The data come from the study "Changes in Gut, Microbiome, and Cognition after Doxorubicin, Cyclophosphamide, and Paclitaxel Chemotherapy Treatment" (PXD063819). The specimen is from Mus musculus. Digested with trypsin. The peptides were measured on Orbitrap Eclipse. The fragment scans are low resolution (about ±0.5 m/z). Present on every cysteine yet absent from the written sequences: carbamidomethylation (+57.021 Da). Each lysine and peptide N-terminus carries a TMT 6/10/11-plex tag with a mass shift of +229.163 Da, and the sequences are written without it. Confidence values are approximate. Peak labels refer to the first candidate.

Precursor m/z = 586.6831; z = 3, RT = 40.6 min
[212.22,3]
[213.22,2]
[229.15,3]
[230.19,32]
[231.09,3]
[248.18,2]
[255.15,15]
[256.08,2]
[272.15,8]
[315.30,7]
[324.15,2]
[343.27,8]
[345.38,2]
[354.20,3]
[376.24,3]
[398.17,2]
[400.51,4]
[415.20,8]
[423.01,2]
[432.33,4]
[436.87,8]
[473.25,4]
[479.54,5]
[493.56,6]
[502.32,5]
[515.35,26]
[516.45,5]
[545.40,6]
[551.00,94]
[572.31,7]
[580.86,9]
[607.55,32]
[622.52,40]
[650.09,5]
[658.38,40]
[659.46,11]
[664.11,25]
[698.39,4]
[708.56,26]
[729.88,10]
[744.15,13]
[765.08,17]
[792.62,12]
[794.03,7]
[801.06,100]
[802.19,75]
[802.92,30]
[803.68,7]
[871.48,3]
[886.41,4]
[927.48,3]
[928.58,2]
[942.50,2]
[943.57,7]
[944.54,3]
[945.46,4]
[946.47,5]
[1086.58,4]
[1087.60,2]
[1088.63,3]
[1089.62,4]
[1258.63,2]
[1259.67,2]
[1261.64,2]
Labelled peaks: b6++ (551.00), y5 (658.38), y8++ (622.52), b7++ (607.55), b3 (515.35), y10++ (708.56), b8++ (664.11), y2-NH3 (255.15), b9++ (744.15), b10++ (792.62), y5 isotope (659.46), prec-H2O+++ (580.86), y2 (272.15), b1 (343.27), b4++ (436.87), a1 (315.30), b5++ (493.56), y4 (545.40), b3 isotope (516.45), y3 (432.33), y7 (886.41)
Top hit: IGDKLDIICPR
How sure: confident
Molecular formula: C72[13C]8H138N18[15N]2O21S; Calculated monoisotopic mass: 1757.0275 Da; Matched intensity: 50%; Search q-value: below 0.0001; Source protein: Ephrin-B1 (Efnb1, P52795); Observed mass: 1757.027 Da; Residues whose order the peaks leave open: G2-D3